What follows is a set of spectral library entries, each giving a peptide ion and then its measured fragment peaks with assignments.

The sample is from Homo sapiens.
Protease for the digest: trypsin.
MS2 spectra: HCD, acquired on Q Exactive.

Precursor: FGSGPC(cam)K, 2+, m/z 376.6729
120.081 100 F immonium
129.102 18 y1-18
130.086 8 y1-17
133.043 2 C(cam) immonium
136.076 2
147.113 8 y1
149.023 1
175.119 5
177.102 13 a2
199.058 5
200.061 5
201.124 2
205.097 16 b2
211.144 1
213.185 1
214.188 5
217.082 7
230.096 2 int(PC(cam)-28)
245.077 3
247.997 1
248.034 2
251.150 1
258.091 6 int(PC(cam))
259.140 1
294.134 1 y6-18(2+)
307.144 5 y2
315.111 2 int(GPC(cam))
321.171 2
358.068 1
383.214 1
385.412 1
402.144 2 int(SGPC(cam))
404.195 12 y3
441.155 2
447.232 1
461.217 15 y4
527.355 6
548.249 22 y5
587.259 10 y6-18
605.270 43 y6
Assignment confidence: confident